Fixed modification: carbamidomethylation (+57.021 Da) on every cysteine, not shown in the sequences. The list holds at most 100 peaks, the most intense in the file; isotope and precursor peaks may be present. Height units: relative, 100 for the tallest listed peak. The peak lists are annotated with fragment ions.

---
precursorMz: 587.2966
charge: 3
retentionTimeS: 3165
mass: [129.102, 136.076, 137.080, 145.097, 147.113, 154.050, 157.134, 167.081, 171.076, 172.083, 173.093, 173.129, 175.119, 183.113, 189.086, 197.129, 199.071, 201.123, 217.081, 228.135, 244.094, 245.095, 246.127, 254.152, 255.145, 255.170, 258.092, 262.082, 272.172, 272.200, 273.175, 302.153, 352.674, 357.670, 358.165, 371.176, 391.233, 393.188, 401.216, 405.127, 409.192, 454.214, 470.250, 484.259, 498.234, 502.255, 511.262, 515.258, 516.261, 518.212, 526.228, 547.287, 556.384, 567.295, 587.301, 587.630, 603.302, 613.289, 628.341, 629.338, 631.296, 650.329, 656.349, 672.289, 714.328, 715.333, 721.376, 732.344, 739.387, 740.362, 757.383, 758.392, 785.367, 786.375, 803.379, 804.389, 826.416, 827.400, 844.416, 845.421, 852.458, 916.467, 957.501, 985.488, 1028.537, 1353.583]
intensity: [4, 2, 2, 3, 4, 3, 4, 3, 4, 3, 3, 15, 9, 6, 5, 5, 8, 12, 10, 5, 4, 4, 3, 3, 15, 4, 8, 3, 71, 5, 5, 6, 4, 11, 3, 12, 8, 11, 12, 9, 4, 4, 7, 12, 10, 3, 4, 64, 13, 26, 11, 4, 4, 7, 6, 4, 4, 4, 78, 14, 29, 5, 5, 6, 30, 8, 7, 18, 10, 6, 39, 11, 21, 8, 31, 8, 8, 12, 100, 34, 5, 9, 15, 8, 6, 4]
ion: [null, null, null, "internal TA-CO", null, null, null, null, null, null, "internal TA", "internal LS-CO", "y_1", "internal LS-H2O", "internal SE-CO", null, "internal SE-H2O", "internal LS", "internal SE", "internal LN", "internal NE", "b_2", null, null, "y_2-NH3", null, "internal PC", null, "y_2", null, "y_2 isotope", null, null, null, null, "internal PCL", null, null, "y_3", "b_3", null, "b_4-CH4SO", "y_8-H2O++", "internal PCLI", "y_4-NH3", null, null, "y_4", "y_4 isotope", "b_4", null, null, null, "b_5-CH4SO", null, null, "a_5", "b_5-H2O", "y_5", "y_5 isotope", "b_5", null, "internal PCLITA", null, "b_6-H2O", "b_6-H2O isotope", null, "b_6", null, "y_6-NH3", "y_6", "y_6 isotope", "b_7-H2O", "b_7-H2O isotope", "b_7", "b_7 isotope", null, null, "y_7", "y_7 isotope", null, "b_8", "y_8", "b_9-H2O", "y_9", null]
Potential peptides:
1) M(ox)PCLITALSELNEPR (near certain)
Molecular formula: C74H126N20O25S2
Calculated monoisotopic mass: 1758.8644 Da
Explained intensity: 82%
From protein: Electron transfer flavoprotein small subunit (ANACAC_00252, B0M9N0)
Residues: 170-184
Protein's organism: Anaerostipes caccae

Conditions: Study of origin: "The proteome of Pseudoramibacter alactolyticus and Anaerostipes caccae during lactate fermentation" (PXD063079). Species listed for the study: Anaerostipes caccae and Pseudoramibacter alactolyticus. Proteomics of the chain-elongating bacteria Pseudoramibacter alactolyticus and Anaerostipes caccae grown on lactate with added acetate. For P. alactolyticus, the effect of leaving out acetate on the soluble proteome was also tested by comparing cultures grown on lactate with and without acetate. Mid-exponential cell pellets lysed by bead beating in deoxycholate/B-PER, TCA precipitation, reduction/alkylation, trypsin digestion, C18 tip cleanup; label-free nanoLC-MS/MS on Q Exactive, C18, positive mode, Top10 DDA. Experimental condition: material: cells; time: mid-exponential phase. The peptides come from proteins digested with trypsin. Precursors were fragmented using HCD; instrument: Q Exactive.